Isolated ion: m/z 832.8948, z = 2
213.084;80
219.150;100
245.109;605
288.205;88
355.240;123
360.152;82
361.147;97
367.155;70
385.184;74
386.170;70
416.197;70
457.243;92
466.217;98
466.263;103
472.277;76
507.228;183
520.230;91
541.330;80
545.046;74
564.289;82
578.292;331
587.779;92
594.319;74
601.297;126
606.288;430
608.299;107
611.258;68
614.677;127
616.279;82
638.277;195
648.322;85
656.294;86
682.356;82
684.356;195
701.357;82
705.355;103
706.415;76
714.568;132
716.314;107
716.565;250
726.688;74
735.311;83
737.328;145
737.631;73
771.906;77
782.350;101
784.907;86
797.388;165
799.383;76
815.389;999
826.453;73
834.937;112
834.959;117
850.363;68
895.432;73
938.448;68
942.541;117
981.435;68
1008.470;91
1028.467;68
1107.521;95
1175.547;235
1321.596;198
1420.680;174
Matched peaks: 245.109 y2 +PE, 981.435 y8, 684.356 b7, 815.389 b8 +M, 1321.596 b12, 1420.680 b13 +V, 797.388 b8-18, 360.152 internal-PDF, 601.297 internal-PTASLM, 606.288 internal-PDFFV
Candidates, best first: {"VDPTASLMPDFFVPE": "tentative"}
Measured neutral mass: 1663.775 Da

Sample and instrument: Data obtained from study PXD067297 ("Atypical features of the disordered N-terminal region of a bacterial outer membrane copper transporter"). Species: Caulobacter vibrioides NA1000. Experimental condition: strain: NA1000; medium: PYE. Proteolysis: trypsin. Data acquired on timsTOF Pro.